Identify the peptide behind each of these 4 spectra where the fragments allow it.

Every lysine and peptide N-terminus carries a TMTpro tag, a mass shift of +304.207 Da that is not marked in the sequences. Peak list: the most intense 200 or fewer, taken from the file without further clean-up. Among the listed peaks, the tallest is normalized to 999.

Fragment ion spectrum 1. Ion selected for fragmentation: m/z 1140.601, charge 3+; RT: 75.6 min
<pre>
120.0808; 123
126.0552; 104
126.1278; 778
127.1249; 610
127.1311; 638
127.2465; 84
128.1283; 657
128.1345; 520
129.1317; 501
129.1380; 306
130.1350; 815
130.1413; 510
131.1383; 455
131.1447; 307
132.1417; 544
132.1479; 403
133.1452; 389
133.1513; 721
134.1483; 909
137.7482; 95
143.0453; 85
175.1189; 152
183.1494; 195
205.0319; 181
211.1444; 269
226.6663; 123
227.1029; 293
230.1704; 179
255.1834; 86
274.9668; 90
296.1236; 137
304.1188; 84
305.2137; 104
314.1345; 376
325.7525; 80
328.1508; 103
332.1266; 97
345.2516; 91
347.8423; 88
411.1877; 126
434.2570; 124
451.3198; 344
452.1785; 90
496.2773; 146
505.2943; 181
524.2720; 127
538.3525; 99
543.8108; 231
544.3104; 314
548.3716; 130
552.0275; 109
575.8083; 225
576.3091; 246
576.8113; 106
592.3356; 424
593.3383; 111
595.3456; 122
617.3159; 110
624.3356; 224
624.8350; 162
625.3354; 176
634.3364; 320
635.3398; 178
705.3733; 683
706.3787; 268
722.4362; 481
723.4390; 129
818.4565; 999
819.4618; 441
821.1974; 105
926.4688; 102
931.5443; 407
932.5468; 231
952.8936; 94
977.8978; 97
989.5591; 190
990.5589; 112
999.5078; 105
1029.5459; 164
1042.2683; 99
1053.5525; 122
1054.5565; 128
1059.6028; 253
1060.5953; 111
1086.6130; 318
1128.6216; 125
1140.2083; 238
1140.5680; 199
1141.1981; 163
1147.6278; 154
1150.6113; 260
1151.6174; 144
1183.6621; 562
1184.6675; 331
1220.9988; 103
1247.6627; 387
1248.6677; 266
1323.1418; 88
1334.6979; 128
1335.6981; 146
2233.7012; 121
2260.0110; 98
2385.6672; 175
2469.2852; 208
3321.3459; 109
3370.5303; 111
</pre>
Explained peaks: 451.32 y1; 538.35 y2; 722.44 y4; 1053.55 y7; 1150.61 y8; 575.81 y8++; 1247.66 y9; 624.34 y9++; 434.26 b1; 505.29 b2; 634.34 b3; 705.37 b4; 818.46 b5; 931.54 b6; 1059.60 b7; 1334.70 b10; 989.56 y7-CH4SO; 1086.61 y8-CH4SO; 543.81 y8-CH4SO++; 1183.66 y9-CH4SO; 592.34 y9-CH4SO++; 2469.29 y21-H2O; 1128.62 b8-H2O; 183.15 internal-PI-CO; 211.14 internal-PI; 227.10 internal-PE; 296.12 internal-PES-H2O; 314.13 internal-PES; 328.15 internal-TPE; 332.13 internal-PM(+15.99)S; 411.19 internal-PESP; 524.27 internal-PESPI; 305.21 cleaved tag; 126.13 reporter ion; 127.12 reporter ion; 127.13 reporter ion; 128.13 reporter ion; 128.13 reporter ion; 129.13 reporter ion; 129.14 reporter ion; 130.14 reporter ion; 130.14 reporter ion; 131.14 reporter ion; 131.14 reporter ion; 132.14 reporter ion; 132.15 reporter ion; 133.15 reporter ion; 133.15 reporter ion; 134.15 reporter ion; 544.31 y8-CH4SO++ isotope; 576.31 y8++ isotope; 576.81 y8++ 2nd isotope; 624.84 y9++ isotope; 625.34 y9++ 2nd isotope; 635.34 b3 isotope; 706.38 b4 isotope; 723.44 y4 isotope; 819.46 b5 isotope; 932.55 b6 isotope; 990.56 y7-CH4SO isotope; 1054.56 y7 isotope; 1151.62 y8 isotope; 1184.67 y9-CH4SO isotope; 1248.67 y9 isotope; 1335.70 b10 isotope
Putative IDs:
1. EAEALLQSMGLTPESPIVPPPM(+15.99)SPSSK selected as M+2 | confident, 98%
Calculated mass: 3416.8068 Da
Matched intensity: 81%
Order taken from the database: S8-G10, L11-V18, P21-S23, P24-S25

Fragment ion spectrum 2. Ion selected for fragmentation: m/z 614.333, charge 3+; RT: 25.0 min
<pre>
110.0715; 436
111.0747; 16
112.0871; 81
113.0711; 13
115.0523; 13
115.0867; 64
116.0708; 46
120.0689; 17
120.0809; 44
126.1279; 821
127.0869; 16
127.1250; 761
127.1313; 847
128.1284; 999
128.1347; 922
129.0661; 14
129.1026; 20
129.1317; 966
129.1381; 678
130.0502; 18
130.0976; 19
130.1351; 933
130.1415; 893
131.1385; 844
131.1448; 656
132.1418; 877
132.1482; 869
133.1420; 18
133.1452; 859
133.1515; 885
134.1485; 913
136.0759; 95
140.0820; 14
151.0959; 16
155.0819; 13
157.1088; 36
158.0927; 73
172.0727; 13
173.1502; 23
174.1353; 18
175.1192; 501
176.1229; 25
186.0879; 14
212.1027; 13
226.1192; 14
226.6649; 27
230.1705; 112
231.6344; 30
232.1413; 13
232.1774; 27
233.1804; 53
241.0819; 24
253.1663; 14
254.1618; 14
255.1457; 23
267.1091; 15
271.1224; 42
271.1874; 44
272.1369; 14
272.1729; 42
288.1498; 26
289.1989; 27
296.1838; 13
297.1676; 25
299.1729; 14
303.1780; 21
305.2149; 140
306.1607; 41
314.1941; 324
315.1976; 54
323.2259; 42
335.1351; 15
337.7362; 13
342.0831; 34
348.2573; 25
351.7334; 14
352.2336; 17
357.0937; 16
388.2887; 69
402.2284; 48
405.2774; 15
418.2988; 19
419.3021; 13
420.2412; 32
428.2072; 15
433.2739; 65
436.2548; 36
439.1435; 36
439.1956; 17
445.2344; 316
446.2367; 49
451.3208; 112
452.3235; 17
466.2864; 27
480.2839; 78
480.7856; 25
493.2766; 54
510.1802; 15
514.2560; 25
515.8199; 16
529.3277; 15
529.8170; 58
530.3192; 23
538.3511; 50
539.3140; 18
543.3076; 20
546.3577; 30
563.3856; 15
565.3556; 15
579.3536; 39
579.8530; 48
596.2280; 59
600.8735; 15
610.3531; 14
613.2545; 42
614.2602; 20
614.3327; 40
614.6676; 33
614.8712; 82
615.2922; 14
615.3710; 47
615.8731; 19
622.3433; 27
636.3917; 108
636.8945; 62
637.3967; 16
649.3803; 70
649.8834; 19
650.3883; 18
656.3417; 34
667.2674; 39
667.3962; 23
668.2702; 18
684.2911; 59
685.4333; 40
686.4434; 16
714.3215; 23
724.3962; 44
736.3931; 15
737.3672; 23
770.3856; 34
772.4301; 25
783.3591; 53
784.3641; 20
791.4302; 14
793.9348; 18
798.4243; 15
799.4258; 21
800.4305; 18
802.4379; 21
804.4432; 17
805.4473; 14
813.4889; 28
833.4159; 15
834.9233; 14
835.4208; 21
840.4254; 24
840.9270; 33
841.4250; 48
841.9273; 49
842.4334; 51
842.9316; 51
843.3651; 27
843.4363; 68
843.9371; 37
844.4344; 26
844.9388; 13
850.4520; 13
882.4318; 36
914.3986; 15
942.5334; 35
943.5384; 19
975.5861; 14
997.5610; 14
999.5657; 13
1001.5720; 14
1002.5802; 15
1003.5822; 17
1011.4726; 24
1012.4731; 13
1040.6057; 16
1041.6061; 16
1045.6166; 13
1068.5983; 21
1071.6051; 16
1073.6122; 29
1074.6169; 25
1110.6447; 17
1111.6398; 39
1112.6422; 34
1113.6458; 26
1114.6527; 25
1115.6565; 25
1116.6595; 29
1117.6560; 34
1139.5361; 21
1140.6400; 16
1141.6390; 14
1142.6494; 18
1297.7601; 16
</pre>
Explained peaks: 175.12 y1; 231.63 y3++; 684.29 y5; 783.36 y6; 882.43 y7; 1011.47 y8; 1139.54 y9; 433.27 b1; 546.36 b2; 351.73 b3++; 480.28 b5++; 529.82 b6++; 579.35 b7++; 157.11 y1-H2O; 158.09 y1-NH3; 314.19 y2-NH3; 445.23 y3-NH3; 596.23 y4-NH3; 667.27 y5-NH3; 529.33 b2-NH3; 685.43 b3-NH3; 813.49 b4-NH3; 942.53 b5-NH3; 405.28 a1; 614.33 precursor+++; 439.14 internal-C(+47.98)MR; 510.18 internal-AC(+47.98)MR; 112.09 immonium R-NH3; 305.21 cleaved tag; 126.13 reporter ion; 127.13 reporter ion; 127.13 reporter ion; 128.13 reporter ion; 128.13 reporter ion; 129.13 reporter ion; 129.14 reporter ion; 130.14 reporter ion; 130.14 reporter ion; 131.14 reporter ion; 131.14 reporter ion; 132.14 reporter ion; 132.15 reporter ion; 133.14 reporter ion; 133.15 reporter ion; 133.15 reporter ion; 134.15 reporter ion; 176.12 y1 isotope; 315.20 y2-NH3 isotope; 446.24 y3-NH3 isotope; 480.79 b5++ isotope; 530.32 b6++ isotope; 579.85 b7++ isotope; 614.67 precursor+++ isotope; 668.27 y5-NH3 isotope; 784.36 y6 isotope; 943.54 b5-NH3 isotope; 1012.47 y8 isotope
Putative IDs:
1. QLRQEVVAC(+47.98)MRR | fairly confident, 90%
Calculated mass: 1839.9732 Da
Matched intensity: 79%
Order taken from the database: A8-C9, M10-R11

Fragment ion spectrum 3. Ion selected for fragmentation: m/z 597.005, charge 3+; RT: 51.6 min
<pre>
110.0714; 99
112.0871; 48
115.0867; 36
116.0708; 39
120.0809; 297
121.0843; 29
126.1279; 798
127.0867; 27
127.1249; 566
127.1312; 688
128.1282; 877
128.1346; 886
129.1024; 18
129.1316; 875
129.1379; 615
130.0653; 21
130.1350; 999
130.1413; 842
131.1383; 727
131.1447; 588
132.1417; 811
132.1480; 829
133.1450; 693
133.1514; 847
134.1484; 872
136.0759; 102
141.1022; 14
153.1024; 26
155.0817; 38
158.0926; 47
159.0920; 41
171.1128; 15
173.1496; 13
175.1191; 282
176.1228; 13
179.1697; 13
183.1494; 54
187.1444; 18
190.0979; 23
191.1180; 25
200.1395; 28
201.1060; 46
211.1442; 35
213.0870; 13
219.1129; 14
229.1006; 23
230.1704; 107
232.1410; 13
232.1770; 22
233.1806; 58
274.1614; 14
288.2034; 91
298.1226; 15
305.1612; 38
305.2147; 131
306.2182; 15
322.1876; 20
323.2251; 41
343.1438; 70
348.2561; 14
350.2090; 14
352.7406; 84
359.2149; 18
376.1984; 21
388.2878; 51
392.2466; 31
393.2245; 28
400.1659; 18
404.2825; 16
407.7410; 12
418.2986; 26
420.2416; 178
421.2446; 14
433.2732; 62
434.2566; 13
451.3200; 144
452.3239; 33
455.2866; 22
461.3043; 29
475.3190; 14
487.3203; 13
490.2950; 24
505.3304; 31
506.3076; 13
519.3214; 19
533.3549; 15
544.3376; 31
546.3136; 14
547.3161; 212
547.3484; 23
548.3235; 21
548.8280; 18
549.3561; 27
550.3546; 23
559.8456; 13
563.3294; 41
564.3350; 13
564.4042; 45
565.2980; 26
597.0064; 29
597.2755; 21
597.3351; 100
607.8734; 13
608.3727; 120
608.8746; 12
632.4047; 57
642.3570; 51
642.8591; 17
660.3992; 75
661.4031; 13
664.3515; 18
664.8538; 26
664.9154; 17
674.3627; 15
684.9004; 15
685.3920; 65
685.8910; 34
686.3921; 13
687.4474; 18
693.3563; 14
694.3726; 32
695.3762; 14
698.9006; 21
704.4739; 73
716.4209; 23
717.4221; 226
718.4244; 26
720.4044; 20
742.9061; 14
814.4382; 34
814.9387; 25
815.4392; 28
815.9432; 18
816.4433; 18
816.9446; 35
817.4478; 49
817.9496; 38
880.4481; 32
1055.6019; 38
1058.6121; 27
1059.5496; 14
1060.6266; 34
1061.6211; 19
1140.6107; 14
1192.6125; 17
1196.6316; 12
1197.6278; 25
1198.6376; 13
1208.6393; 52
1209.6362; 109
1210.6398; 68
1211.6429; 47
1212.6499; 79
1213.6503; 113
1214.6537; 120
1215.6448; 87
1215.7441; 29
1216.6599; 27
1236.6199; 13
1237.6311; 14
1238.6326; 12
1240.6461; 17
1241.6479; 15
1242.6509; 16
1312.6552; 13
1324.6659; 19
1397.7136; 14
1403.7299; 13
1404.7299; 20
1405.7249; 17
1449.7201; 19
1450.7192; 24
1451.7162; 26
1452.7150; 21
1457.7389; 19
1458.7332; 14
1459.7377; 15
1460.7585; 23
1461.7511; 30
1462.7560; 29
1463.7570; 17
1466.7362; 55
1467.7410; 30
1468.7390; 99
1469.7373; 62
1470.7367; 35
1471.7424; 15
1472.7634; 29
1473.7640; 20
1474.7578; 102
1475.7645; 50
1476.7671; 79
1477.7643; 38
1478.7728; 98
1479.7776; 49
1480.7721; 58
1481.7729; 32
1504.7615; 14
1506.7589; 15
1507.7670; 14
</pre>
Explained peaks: 175.12 y1; 322.19 y2; 393.22 y3; 506.31 y4; 563.33 y5; 694.37 y6; 880.45 y7; 685.39 y9++; 420.24 b1; 455.29 b3++; 642.36 b6++; 698.90 b7++; 158.09 y1-NH3; 305.16 y2-NH3; 376.20 y3-NH3; 392.25 a1; 597.01 precursor+++; 112.09 immonium R-NH3; 120.08 immonium F; 159.09 immonium W; 305.21 cleaved tag; 126.13 reporter ion; 127.12 reporter ion; 127.13 reporter ion; 128.13 reporter ion; 128.13 reporter ion; 129.13 reporter ion; 129.14 reporter ion; 130.14 reporter ion; 130.14 reporter ion; 131.14 reporter ion; 131.14 reporter ion; 132.14 reporter ion; 132.15 reporter ion; 133.15 reporter ion; 133.15 reporter ion; 134.15 reporter ion; 121.08 immonium F isotope; 176.12 y1 isotope; 306.22 cleaved tag isotope; 421.24 b1 isotope; 564.34 y5 isotope; 642.86 b6++ isotope; 685.89 y9++ isotope; 686.39 y9++ 2nd isotope; 695.38 y6 isotope
Putative IDs:
1. N(+0.98)GKWMGIAFR | confident, 99%
Calculated mass: 1788.0002 Da
Matched intensity: 71%
Order taken from the database: G2-K3

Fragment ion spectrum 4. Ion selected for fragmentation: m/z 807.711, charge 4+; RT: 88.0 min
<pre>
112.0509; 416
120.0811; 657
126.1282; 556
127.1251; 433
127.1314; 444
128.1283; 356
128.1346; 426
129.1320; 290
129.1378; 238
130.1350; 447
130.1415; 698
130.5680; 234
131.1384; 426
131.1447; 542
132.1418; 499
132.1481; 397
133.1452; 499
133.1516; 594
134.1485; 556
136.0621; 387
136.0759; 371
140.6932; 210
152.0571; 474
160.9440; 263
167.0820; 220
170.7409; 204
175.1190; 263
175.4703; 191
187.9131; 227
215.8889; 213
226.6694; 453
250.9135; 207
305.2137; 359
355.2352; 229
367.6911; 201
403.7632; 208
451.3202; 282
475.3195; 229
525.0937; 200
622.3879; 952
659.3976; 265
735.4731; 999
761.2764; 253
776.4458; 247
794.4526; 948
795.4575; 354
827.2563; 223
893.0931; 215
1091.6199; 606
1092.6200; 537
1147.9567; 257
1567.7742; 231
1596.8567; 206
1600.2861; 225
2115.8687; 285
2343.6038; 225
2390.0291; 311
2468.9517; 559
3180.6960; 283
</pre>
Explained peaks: 175.12 y1; 794.45 y7; 1091.62 y10; 475.32 b2; 622.39 b3; 735.47 b4; 776.45 y7-H2O; 355.24 internal-LLQ; 120.08 immonium F; 136.08 immonium Y; 305.21 cleaved tag; 126.13 reporter ion; 127.13 reporter ion; 127.13 reporter ion; 128.13 reporter ion; 128.13 reporter ion; 129.13 reporter ion; 129.14 reporter ion; 130.14 reporter ion; 130.14 reporter ion; 131.14 reporter ion; 131.14 reporter ion; 132.14 reporter ion; 132.15 reporter ion; 133.15 reporter ion; 133.15 reporter ion; 134.15 reporter ion; 795.46 y7 isotope; 1092.62 y10 isotope
Putative IDs:
1. AVFLLQNNLVELYSLNPSLPTPQPVR selected as M+1 | tentative, 55%
2. another sequence or form | tentative, 45%

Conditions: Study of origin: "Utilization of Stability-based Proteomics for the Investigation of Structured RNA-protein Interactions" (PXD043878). Sample from Homo sapiens. LNCaP nuclear lysates treated with RNA ligands; SPROX, TPP or triple helix pulldown; iFASP digestion, TMT 16-plex labelling, offline C18 cleanup; LC-MS/MS on Orbitrap Exploris 480. Conditions of this sample: strain: LNCaP; material: nuclear lysate. The digesting enzyme was trypsin. Peptides were fragmented with HCD and the spectra were recorded on Orbitrap Exploris 480.